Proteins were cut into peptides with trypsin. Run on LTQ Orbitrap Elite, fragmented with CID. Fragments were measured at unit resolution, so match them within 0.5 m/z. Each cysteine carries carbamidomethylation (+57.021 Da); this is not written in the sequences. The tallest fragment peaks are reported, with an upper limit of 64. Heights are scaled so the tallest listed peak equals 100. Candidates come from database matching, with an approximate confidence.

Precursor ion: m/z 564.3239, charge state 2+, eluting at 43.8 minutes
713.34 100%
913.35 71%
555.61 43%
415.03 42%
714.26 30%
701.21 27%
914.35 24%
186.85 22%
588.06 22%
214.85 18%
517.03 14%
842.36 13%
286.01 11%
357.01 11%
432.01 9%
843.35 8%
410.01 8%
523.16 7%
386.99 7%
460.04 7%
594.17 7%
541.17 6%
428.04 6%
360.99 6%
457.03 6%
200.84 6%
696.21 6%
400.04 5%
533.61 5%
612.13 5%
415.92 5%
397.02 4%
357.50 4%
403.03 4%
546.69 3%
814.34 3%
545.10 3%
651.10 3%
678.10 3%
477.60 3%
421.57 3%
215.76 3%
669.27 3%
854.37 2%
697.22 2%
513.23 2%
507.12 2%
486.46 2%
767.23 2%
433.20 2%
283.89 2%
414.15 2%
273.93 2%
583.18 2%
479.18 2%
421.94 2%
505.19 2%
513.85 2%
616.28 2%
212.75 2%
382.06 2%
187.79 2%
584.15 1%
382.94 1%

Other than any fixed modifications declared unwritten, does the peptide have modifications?
Nope.

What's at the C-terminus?
Arginine (R).

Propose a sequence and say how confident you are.
  TLAEPAIASVR | confident, 99%

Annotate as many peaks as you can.
713.34: y7 | 913.35: y9 | 555.61: p-18^2 | 415.03: b4 | 714.26: y7 13C | 914.35: y9 13C | 186.85: a2 | 214.85: b2 | 842.36: y8 | 286.01: b3 | 357.01: y7^2 | 432.01: y4 | 843.35: y8 13C | 386.99: a4 | 360.99: y3 | 415.92: b4 13C | 397.02: b4-18 | 545.10: y5 | 678.10: b7-18 | 421.57: y8^2 | 854.37: b9 | 433.20: y4 13C

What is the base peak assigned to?
Ion: y7. m/z: 713.34. Corresponds to the last 7 residues (PAIASVR), charge 1+.

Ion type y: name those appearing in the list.
y3, y4, y5, y7, y8 and y9.

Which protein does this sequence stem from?
Valine--tRNA ligase (valS, A0A154IA28, Rhizobium leguminosarum), residues 405 to 415 (not unique: other genes encoding it, 1).